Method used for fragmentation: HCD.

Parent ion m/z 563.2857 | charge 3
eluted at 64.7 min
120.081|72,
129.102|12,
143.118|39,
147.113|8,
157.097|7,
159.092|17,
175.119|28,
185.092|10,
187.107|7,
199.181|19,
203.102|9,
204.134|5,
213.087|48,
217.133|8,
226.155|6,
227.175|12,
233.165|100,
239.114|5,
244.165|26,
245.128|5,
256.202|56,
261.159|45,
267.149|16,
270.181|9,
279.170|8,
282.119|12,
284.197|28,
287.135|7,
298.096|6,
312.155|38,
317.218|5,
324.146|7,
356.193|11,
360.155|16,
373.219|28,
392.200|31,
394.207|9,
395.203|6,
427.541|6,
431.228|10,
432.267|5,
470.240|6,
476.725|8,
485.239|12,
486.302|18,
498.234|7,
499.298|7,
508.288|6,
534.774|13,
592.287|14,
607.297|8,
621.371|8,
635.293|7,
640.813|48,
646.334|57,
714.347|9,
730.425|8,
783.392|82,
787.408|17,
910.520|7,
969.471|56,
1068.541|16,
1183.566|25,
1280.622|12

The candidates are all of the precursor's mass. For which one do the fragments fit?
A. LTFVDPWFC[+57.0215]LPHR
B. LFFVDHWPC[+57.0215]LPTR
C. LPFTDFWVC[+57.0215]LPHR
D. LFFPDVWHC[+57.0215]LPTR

Answer: D

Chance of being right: 99%
Peak assignments: Imm-F 120.081, Imm-W 159.092, y1 175.119, int(PD-CO) 185.092, int(PD) 213.087, int(FP-CO) 217.133, a2 233.165, int(FP) 245.128, b2 261.159, int(HC[+57.0215]) 298.096, int(PDV) 312.155, int(WH) 324.146, y3-NH3 356.193, int(FPD) 360.155, y3 373.219, y6²⁺ 392.200, y10³⁺ 427.541, y7-NH3²⁺ 476.725, y7²⁺ 485.239, y4 486.302, int(PDVW) 498.234, y8²⁺ 534.774, y9²⁺ 592.287, int(PDVWH) 635.293, y10²⁺ 640.813, y5 646.334, y11²⁺ 714.347, y6 783.392, y7 969.471, y8 1068.541, y9 1183.566, y10 1280.622